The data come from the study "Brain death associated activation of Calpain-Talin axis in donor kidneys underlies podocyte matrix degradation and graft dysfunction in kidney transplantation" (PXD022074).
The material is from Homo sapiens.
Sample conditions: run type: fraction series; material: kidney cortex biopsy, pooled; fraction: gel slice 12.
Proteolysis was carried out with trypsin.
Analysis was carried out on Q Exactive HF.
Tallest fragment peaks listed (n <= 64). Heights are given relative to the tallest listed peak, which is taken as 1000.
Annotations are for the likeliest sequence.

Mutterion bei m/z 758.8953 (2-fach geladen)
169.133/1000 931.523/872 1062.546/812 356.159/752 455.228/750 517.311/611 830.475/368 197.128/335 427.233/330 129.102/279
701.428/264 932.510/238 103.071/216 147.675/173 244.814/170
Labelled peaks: y4 (517.311) | y6 +AI (701.428) | y7 +E (830.475) | y8 +T (931.523) | y9 +M (1062.546) | b3 +[-17.0265]-QFP (356.159) | b4 +V (455.228) | a4 (427.233) | internal-PV-CO (169.133) | internal-PV (197.128)
Top candidate: [-17.0265]-QFPVMTEAITQIR
Match probability: 0.99
Calculated monoisotopic mass: 1515.7756 Da
Mass error: +0.3 ppm
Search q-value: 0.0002
From protein: Acyl-CoA dehydrogenase family member 10 (ACAD10, Q6JQN1)
Location: 134-146
Neutral mass: 1515.776 Da
Residues whose order the peaks leave open: Q1-P3, A8-I9, T10-R13